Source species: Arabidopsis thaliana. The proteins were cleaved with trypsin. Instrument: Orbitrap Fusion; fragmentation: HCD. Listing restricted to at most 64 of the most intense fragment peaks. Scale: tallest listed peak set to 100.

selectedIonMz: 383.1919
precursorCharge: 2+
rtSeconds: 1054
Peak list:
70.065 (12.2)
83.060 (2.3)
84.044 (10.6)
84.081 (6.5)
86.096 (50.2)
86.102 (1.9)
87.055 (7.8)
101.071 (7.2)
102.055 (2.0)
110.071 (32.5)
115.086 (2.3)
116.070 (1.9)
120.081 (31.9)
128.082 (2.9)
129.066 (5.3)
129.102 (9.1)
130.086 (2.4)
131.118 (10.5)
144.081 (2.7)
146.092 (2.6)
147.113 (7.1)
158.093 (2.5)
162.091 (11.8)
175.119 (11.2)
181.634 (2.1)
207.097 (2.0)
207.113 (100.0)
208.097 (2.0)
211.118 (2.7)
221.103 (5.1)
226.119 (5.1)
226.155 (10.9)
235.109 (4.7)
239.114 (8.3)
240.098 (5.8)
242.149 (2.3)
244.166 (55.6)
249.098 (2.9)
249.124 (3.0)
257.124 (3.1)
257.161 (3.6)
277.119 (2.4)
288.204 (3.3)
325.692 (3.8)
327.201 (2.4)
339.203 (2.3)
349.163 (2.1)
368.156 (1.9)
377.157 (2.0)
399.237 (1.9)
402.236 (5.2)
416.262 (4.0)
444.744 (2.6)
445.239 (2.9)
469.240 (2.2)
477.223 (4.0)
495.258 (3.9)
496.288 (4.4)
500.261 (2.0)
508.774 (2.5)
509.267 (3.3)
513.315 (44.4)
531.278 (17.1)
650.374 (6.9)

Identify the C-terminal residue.
Lysine (K).

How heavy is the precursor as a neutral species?
It is 764.369 Da, since (m/z − 1.00728) × 2 gives that value.

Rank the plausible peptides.
SFEGTPK [very likely]

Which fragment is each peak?
- 207.113: a2
- 244.166: y2
- 120.081: imm(F)
- 531.278: y5
- 70.065: imm(P)
- 226.155: y2-H2O
- 84.044: imm(E-H2O)
- 129.102: y1-H2O
- 147.113: y1
- 84.081: imm(K-NH3)
- 402.236: y4
- 235.109: b2
- 249.124: FE-CO internal
- 327.201: y3-H2O
- 130.086: y1-NH3
- 277.119: FE internal
- 102.055: imm(E)

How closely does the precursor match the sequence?
Error in ppm: -1.6 (calculated m/z 383.1925).

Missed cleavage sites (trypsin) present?
No missed cleavages.